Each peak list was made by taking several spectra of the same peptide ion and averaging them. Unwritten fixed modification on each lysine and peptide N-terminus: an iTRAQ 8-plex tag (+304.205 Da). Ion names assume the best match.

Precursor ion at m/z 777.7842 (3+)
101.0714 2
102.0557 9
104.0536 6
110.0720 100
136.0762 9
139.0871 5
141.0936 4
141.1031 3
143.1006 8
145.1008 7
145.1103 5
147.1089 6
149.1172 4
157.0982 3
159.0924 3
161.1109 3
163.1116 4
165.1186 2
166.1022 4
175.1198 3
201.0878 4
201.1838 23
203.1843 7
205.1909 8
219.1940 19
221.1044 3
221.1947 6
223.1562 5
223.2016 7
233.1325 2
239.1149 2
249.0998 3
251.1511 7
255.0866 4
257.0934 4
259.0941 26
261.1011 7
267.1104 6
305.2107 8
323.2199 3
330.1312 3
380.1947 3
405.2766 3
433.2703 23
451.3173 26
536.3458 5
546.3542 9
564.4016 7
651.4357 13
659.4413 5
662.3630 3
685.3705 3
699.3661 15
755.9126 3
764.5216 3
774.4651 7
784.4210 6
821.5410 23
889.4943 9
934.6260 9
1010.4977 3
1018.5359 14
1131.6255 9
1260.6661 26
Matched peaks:
110.0720 immonium H
1260.6661 b8+
451.3173 y1+
821.5410 y5+
433.2703 b1+
699.3661 b9++
1018.5359 b6+
651.4357 y3+
546.3542 b2+
889.4943 b5+
102.0557 immonium E
934.6260 y6+
1131.6255 b7+
305.2107 intact tag
251.1511 internal HL
564.4016 y2+
774.4651 b4+
784.4210 b11++
267.1104 internal EH
223.1562 internal HL-CO
536.3458 y7++
659.4413 b3+
764.5216 y4+
249.0998 internal EH-H2O
380.1947 internal LEH
755.9126 b10++
405.2766 a1+
101.0714 immonium Q
239.1149 internal EH-CO
Suggested sequence: QILDDELEHLGISLK, probability 0.99
PTMs: only the fixed ones | From protein: GTP pyrophosphokinase (relA, P0AG20) | Protein positions: 510-524 | Residues the ladder does not order: none

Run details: Sample origin: Escherichia coli. The data were collected using HCD fragmentation.